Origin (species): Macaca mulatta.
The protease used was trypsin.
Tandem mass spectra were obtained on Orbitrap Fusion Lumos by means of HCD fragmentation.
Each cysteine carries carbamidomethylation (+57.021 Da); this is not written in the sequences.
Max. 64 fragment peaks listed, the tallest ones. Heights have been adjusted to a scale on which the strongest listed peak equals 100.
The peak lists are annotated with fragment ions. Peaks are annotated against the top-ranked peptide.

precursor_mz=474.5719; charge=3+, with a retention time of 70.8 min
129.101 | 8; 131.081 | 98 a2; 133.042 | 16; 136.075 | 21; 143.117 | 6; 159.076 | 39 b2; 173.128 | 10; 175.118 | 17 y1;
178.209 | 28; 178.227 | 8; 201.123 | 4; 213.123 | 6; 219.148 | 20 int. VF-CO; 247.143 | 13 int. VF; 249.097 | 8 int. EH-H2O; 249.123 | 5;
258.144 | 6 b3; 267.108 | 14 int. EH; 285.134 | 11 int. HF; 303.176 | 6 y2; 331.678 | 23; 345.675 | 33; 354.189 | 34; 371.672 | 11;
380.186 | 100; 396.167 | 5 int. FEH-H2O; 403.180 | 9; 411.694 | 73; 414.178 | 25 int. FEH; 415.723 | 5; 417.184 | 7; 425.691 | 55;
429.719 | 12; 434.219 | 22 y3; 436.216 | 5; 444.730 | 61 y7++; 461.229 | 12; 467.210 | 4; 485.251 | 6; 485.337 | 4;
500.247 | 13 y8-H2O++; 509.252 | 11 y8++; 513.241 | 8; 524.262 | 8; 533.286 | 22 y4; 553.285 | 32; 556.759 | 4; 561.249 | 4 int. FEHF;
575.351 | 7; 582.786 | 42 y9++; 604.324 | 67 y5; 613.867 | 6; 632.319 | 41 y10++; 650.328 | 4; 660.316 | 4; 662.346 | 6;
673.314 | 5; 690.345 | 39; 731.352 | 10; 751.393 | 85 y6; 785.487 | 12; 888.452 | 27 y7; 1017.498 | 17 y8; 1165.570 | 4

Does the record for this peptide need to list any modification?
Nope.

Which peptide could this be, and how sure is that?
- SAVFEHFAVMQR (99%)

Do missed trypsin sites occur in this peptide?
There are none.

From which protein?
Vitronectin (EGK_08321, G7NGJ1), residues 309 to 320; the same sequence is also encoded elsewhere (other genes: 1).

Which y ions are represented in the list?
y1, y2, y3, y4, y5, y6, y7, y8, y9 and y10.